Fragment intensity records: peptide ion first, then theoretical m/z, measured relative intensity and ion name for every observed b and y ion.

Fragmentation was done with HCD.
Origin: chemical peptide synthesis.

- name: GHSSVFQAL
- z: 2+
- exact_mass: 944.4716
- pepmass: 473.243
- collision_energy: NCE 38
MZ=132.102 | height=100 | annotation=y1+
MZ=195.088 | height=67 | annotation=b2+
MZ=203.139 | height=46 | annotation=y2+
MZ=282.120 | height=36 | annotation=b3+
MZ=308.148 | height=4 | annotation=b6++
MZ=369.152 | height=28 | annotation=b4+
MZ=468.220 | height=96 | annotation=b5+
MZ=615.289 | height=53 | annotation=b6+
MZ=743.347 | height=11 | annotation=b7+
MZ=814.384 | height=2 | annotation=b8+

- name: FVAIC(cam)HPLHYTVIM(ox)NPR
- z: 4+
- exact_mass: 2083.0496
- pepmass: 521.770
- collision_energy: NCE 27
MZ=175.119 | height=3 | annotation=y1+
MZ=247.144 | height=25 | annotation=b2+
MZ=272.172 | height=7 | annotation=y2+
MZ=318.181 | height=4 | annotation=b3+
MZ=323.671 | height=7 | annotation=y5++
MZ=373.205 | height=3 | annotation=y6++
MZ=386.215 | height=7 | annotation=y3+
MZ=447.225 | height=2 | annotation=b11+++
MZ=505.260 | height=4 | annotation=y8++
MZ=533.250 | height=23 | annotation=y4+
MZ=551.938 | height=11 | annotation=y13+++
MZ=573.790 | height=6 | annotation=y9++
MZ=589.633 | height=8 | annotation=y14+++
MZ=613.312 | height=100 | annotation=y15+++
MZ=619.811 | height=3 | annotation=b10++
MZ=630.332 | height=2 | annotation=y10++
MZ=646.334 | height=47 | annotation=y5+
MZ=646.334 | height=47 | annotation=y16+++
MZ=670.334 | height=8 | annotation=b11++
MZ=678.858 | height=22 | annotation=y11++
MZ=719.869 | height=4 | annotation=b12++
MZ=745.403 | height=16 | annotation=y6+
MZ=747.388 | height=11 | annotation=y12++
MZ=827.403 | height=19 | annotation=y13++
MZ=846.450 | height=17 | annotation=y7+
MZ=883.945 | height=3 | annotation=y14++
MZ=1009.514 | height=6 | annotation=y8+

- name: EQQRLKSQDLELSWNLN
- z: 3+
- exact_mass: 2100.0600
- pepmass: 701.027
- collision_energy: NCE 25
MZ=133.061 | height=41 | annotation=y1+
MZ=246.145 | height=24 | annotation=y2+
MZ=360.188 | height=4 | annotation=y3+
MZ=557.286 | height=3 | annotation=b9++
MZ=655.352 | height=6 | annotation=b5+
MZ=678.349 | height=10 | annotation=b11++
MZ=734.891 | height=22 | annotation=b12++
MZ=778.407 | height=42 | annotation=b13++
MZ=871.447 | height=19 | annotation=b14++
MZ=928.469 | height=100 | annotation=b15++
MZ=985.010 | height=29 | annotation=b16++

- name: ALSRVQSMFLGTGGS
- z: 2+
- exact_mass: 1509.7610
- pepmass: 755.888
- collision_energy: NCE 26
MZ=106.050 | height=7 | annotation=y1+
MZ=163.071 | height=8 | annotation=y2+
MZ=185.128 | height=13 | annotation=b2+
MZ=220.093 | height=84 | annotation=y3+
MZ=321.140 | height=30 | annotation=y4+
MZ=378.162 | height=43 | annotation=y5+
MZ=491.246 | height=24 | annotation=y6+
MZ=510.768 | height=17 | annotation=b9++
MZ=527.330 | height=24 | annotation=b5+
MZ=567.310 | height=16 | annotation=b10++
MZ=595.821 | height=26 | annotation=b11++
MZ=638.314 | height=31 | annotation=y7+
MZ=646.345 | height=28 | annotation=b12++
MZ=655.389 | height=62 | annotation=b6+
MZ=674.856 | height=18 | annotation=b13++
MZ=873.461 | height=54 | annotation=b8+
MZ=1020.530 | height=62 | annotation=b9+
MZ=1133.614 | height=100 | annotation=b10+
MZ=1190.635 | height=35 | annotation=b11+
MZ=1291.683 | height=19 | annotation=b12+

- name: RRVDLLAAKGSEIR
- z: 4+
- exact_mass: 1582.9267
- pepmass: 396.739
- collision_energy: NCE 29
MZ=157.108 | height=2 | annotation=b2++
MZ=175.119 | height=10 | annotation=y1+
MZ=206.643 | height=1 | annotation=b3++
MZ=252.642 | height=4 | annotation=y4++
MZ=264.156 | height=57 | annotation=b4++
MZ=281.153 | height=1 | annotation=y5++
MZ=288.203 | height=30 | annotation=y2+
MZ=313.210 | height=1 | annotation=b2+
MZ=320.698 | height=11 | annotation=b5++
MZ=341.886 | height=1 | annotation=b9+++
MZ=345.201 | height=8 | annotation=y6++
MZ=360.893 | height=13 | annotation=b10+++
MZ=377.240 | height=35 | annotation=b6++
MZ=380.719 | height=4 | annotation=y7++
MZ=389.903 | height=3 | annotation=b11+++
MZ=412.759 | height=100 | annotation=b7++
MZ=416.238 | height=9 | annotation=y8++
MZ=417.246 | height=15 | annotation=y3+
MZ=432.918 | height=4 | annotation=b12+++
MZ=448.277 | height=76 | annotation=b8++
MZ=470.612 | height=1 | annotation=b13+++
MZ=472.780 | height=4 | annotation=y9++
MZ=476.616 | height=2 | annotation=y13+++
MZ=504.278 | height=17 | annotation=y4+
MZ=512.325 | height=15 | annotation=b9++
MZ=527.305 | height=2 | annotation=b4+
MZ=529.322 | height=5 | annotation=y10++
MZ=540.835 | height=1 | annotation=b10++
MZ=561.299 | height=82 | annotation=y5+
MZ=636.370 | height=1 | annotation=y12++
MZ=640.389 | height=1 | annotation=b5+
MZ=648.873 | height=1 | annotation=b12++
MZ=689.394 | height=5 | annotation=y6+
MZ=753.473 | height=1 | annotation=b6+
MZ=760.431 | height=2 | annotation=y7+
MZ=824.510 | height=2 | annotation=b7+
MZ=831.468 | height=2 | annotation=y8+
MZ=895.547 | height=1 | annotation=b8+

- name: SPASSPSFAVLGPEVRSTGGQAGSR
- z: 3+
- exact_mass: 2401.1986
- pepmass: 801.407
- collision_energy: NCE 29
MZ=175.119 | height=9 | annotation=y1+
MZ=185.092 | height=5 | annotation=b2+
MZ=256.129 | height=29 | annotation=b3+
MZ=343.161 | height=41 | annotation=b4+
MZ=430.193 | height=6 | annotation=b5+
MZ=538.284 | height=12 | annotation=y11++
MZ=651.331 | height=15 | annotation=y13++
MZ=679.842 | height=61 | annotation=y14++
MZ=733.359 | height=3 | annotation=y8+
MZ=736.384 | height=51 | annotation=y15++
MZ=785.918 | height=31 | annotation=y16++
MZ=820.391 | height=3 | annotation=y9+
MZ=821.437 | height=28 | annotation=y17++
MZ=894.971 | height=18 | annotation=y18++
MZ=987.014 | height=70 | annotation=y20++
MZ=1030.530 | height=100 | annotation=y21++

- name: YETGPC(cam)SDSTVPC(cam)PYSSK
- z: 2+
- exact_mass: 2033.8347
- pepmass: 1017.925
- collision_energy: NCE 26
MZ=147.113 | height=1 | annotation=y1+
MZ=234.145 | height=3 | annotation=y2+
MZ=293.113 | height=5 | annotation=b2+
MZ=321.177 | height=8 | annotation=y3+
MZ=394.161 | height=2 | annotation=b3+
MZ=451.182 | height=2 | annotation=b4+
MZ=484.240 | height=1 | annotation=y4+
MZ=581.293 | height=19 | annotation=y5+
MZ=708.266 | height=3 | annotation=b6+
MZ=741.324 | height=3 | annotation=y6+
MZ=792.837 | height=17 | annotation=y14++
MZ=795.298 | height=2 | annotation=b7+
MZ=821.348 | height=12 | annotation=y15++
MZ=838.376 | height=100 | annotation=y7+
MZ=871.872 | height=31 | annotation=y16++
MZ=910.325 | height=4 | annotation=b8+
MZ=936.393 | height=1 | annotation=y17++
MZ=937.445 | height=10 | annotation=y8+
MZ=997.357 | height=2 | annotation=b9+
MZ=1038.492 | height=4 | annotation=y9+
MZ=1098.404 | height=3 | annotation=b10+
MZ=1125.525 | height=6 | annotation=y10+
MZ=1197.473 | height=21 | annotation=b11+
MZ=1240.551 | height=4 | annotation=y11+
MZ=1327.583 | height=5 | annotation=y12+
MZ=1454.556 | height=3 | annotation=b13+
MZ=1584.667 | height=2 | annotation=y14+
MZ=1641.688 | height=1 | annotation=y15+

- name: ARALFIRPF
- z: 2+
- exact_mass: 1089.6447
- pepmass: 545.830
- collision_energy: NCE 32
MZ=166.086 | height=36 | annotation=y1+
MZ=228.146 | height=12 | annotation=b2+
MZ=263.139 | height=64 | annotation=y2+
MZ=340.200 | height=7 | annotation=y5++
MZ=412.267 | height=7 | annotation=b4+
MZ=414.764 | height=100 | annotation=b7++
MZ=419.240 | height=7 | annotation=y3+
MZ=463.290 | height=6 | annotation=b8++
MZ=510.311 | height=8 | annotation=y8++
MZ=532.324 | height=15 | annotation=y4+
MZ=559.335 | height=26 | annotation=b5+
MZ=672.419 | height=22 | annotation=b6+
MZ=679.393 | height=37 | annotation=y5+
MZ=792.477 | height=26 | annotation=y6+
MZ=863.514 | height=66 | annotation=y7+

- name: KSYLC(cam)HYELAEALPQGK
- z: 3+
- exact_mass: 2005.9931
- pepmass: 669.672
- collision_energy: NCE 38
MZ=147.113 | height=29 | annotation=y1+
MZ=204.134 | height=28 | annotation=y2+
MZ=216.134 | height=8 | annotation=b2+
MZ=332.193 | height=11 | annotation=y3+
MZ=429.246 | height=100 | annotation=y4+
MZ=476.721 | height=6 | annotation=b7++
MZ=541.242 | height=17 | annotation=b8++
MZ=542.330 | height=9 | annotation=y5+
MZ=597.784 | height=9 | annotation=b9++
MZ=633.303 | height=8 | annotation=b10++
MZ=733.343 | height=8 | annotation=b12++
MZ=742.409 | height=7 | annotation=y7+
MZ=789.371 | height=14 | annotation=b6+
MZ=813.446 | height=9 | annotation=y8+
MZ=1081.477 | height=7 | annotation=b8+

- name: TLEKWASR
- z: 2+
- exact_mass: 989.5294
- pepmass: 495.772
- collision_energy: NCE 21
MZ=175.119 | height=7 | annotation=y1+
MZ=215.139 | height=51 | annotation=b2+
MZ=324.185 | height=7 | annotation=y5++
MZ=333.188 | height=21 | annotation=y3+
MZ=344.182 | height=20 | annotation=b3+
MZ=388.706 | height=66 | annotation=y6++
MZ=445.248 | height=23 | annotation=y7++
MZ=472.277 | height=6 | annotation=b4+
MZ=519.267 | height=66 | annotation=y4+
MZ=647.362 | height=51 | annotation=y5+
MZ=658.356 | height=7 | annotation=b5+
MZ=776.405 | height=100 | annotation=y6+